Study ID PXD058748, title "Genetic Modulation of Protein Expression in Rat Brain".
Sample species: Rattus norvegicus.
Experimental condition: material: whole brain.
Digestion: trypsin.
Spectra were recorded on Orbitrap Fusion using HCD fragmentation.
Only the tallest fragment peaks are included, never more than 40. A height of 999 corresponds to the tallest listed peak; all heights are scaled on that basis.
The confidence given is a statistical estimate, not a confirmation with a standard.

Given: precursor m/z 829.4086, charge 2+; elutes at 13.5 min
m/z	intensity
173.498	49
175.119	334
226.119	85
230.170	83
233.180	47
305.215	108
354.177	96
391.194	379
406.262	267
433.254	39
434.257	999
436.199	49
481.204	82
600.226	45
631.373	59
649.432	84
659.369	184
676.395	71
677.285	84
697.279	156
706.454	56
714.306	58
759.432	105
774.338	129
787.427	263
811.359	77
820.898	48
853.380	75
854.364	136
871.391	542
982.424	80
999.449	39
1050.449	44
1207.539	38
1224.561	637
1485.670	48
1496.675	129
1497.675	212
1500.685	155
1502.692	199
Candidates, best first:
1. [TMTpro]-EPQQPPGGGDTDR (99%)
PTMs: a TMTpro tag on the N-terminus | Calculated mass: 1656.8028 Da | Matched intensity: 76% | From protein: TIAM Rac1 associated GEF 1 (Tiam1, A0ABK0LCY7) | Organism: Rattus norvegicus | Observed mass: 1656.803 Da | Residues whose order the peaks leave open: P2-Q3, G7-D10, T11-D12
Fragment matches:
y1 175.119
PQ internal 226.119
intact tag 305.215
PQQ internal 354.177
y3 391.194
a1 406.262
b1 434.257
y9^2 436.199
PPGGGD internal 481.204
a3 631.373
b3 659.369
y7 677.285
a4 759.432
y8 774.338
b4 787.427
precursor-17^2 820.898
y9-18 853.380
y9-17 854.364
y9 871.391
y10-17 982.424
y10 999.449
y12-17 1207.539
y12 1224.561